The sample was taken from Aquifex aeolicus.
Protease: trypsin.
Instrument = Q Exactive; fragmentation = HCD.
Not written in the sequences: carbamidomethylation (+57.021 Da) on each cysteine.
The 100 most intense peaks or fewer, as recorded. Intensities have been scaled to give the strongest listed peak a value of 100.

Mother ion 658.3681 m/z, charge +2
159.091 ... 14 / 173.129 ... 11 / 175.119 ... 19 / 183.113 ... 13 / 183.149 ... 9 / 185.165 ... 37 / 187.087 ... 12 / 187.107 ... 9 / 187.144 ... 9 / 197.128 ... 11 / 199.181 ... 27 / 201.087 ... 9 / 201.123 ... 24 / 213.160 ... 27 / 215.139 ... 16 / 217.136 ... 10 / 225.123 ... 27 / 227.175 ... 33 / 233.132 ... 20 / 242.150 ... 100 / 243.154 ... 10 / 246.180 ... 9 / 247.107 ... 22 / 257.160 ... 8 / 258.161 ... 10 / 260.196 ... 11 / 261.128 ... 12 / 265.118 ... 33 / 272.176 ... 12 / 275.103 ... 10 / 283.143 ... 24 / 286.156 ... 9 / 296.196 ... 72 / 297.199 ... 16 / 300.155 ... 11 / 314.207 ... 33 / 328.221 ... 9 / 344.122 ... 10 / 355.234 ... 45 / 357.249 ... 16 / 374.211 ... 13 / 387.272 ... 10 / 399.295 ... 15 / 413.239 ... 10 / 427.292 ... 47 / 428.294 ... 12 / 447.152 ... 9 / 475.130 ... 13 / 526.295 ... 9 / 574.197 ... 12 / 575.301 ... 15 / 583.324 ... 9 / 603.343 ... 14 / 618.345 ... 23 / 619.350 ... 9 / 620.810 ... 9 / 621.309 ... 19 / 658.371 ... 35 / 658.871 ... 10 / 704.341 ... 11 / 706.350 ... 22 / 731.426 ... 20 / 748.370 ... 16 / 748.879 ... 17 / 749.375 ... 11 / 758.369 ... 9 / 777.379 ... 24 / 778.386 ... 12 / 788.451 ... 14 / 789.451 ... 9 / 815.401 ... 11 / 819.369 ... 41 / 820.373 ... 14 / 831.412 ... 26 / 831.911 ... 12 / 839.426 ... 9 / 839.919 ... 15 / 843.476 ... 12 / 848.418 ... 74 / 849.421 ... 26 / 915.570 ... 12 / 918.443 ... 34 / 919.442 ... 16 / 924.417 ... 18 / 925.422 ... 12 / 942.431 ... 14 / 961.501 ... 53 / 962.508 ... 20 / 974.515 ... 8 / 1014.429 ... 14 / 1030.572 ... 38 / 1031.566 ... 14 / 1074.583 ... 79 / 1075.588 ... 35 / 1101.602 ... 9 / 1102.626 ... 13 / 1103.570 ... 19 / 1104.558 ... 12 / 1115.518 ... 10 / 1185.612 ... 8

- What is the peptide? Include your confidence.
  LQLIAAMGEEIK (prob. 99%)

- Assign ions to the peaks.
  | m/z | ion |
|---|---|
| 260.20 | y2 |
| 575.30 | y5 |
| 777.38 | y7 |
| 848.42 | y8 |
| 961.50 | y9 |
| 1074.58 | y10 |
| 242.15 | b2 |
| 355.23 | b3 |
| 1185.61 | y11-NH3 |
| 225.12 | b2-NH3 |
| 658.37 | p 2+ |
| 447.15 | internal MGEE |
| 243.15 | b2 13C |
| 658.87 | p 2+ 13C |
| 778.39 | y7 13C |
| 849.42 | y8 13C |
| 962.51 | y9 13C |
| 1075.59 | y10 13C |

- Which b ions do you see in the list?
  b2 and b3.

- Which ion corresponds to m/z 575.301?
  m/z 575.301 is due to y5, that is, the last 5 residues (GEEIK), charge 1+.

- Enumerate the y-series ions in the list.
  y2, y5, y7, y8, y9 and y10.